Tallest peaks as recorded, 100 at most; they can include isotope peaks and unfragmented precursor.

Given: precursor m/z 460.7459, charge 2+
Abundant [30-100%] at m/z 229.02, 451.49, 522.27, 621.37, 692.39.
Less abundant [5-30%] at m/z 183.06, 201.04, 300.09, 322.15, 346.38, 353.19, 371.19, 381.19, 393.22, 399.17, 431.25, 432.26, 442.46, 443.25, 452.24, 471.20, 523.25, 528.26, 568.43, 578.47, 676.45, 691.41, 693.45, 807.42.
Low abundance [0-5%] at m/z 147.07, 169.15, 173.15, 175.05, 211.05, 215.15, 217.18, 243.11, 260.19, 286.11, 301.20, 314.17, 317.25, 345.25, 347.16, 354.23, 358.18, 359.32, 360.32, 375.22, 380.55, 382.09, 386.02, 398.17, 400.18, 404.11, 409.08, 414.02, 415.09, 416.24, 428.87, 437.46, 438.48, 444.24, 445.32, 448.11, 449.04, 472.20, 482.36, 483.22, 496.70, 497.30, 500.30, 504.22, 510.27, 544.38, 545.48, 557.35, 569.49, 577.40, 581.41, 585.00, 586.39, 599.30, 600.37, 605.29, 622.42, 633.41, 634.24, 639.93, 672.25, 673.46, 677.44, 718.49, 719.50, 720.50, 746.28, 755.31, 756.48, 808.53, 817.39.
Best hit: LDAVEAFR [99%]
Chemical formula: C41H65N11O13; Calculated mass: 919.4763 Da; Share of listed intensity explained: 67%; Cleavages seen: 7 of 7; Source protein: DNA-directed RNA polymerase subunit beta' (rpoC, A0A1M5ZRN0); Position in protein: 232-239; Measured neutral mass: 919.477 Da
Peak annotations:
201.04  a2
229.02  b2
300.09  b3
322.15  y2
371.19  a4
381.19  b4-H2O
382.09  b4-H2O iso1
393.22  y3
399.17  b4
400.18  b4 iso1
451.49  precursor-H2O 2+
510.27  b5-H2O
522.27  y4
523.25  y4 iso1
528.26  b5
599.30  b6
600.37  b6 iso1
621.37  y5
622.42  y5 iso1
692.39  y6
693.45  y6 iso1
746.28  b7
807.42  y7
808.53  y7 iso1

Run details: Conditions of this sample: medium: YCFA medium. The protease here was trypsin. Fragmentation: CID. Expect fragment mass errors of up to 0.5 m/z.